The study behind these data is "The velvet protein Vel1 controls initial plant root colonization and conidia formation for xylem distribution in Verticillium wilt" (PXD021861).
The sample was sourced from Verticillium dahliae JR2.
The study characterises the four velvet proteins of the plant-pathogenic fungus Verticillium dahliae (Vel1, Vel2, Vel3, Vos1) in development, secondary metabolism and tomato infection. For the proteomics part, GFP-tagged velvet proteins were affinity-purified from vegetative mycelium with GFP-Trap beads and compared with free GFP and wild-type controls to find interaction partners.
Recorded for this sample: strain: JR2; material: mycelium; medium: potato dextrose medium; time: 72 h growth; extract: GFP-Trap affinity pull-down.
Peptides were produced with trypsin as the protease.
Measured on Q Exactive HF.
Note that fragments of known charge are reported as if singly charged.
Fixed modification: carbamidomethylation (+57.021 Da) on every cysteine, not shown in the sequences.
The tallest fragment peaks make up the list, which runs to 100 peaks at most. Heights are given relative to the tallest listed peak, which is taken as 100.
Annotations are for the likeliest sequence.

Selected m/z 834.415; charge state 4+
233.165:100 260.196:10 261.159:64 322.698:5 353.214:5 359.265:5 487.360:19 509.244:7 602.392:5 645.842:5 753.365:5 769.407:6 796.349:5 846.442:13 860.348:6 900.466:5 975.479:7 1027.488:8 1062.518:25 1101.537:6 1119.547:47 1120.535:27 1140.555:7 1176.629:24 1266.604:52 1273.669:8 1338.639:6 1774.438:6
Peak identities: 260.196 y2 +IK; 359.265 y3 +V; 487.360 y4 +K; 602.392 y5 +D; 846.442 y7 +DE; 1062.518 y9 +SE; 1119.547 y10 +G; 1266.604 y11 +F; 261.159 b2 +IF; 769.407 b7; 1101.537 y10-H2O; 233.165 a2
Peptide: IFIGNSHLDTASKQELENAFGSEDEDKVIK
How sure: 90%
Chemical formula: C145H228N38O52
Calculated mass: 3333.6365 Da
Intensity explained: 72%
Species: Verticillium dahliae
Neutral mass: 3333.631 Da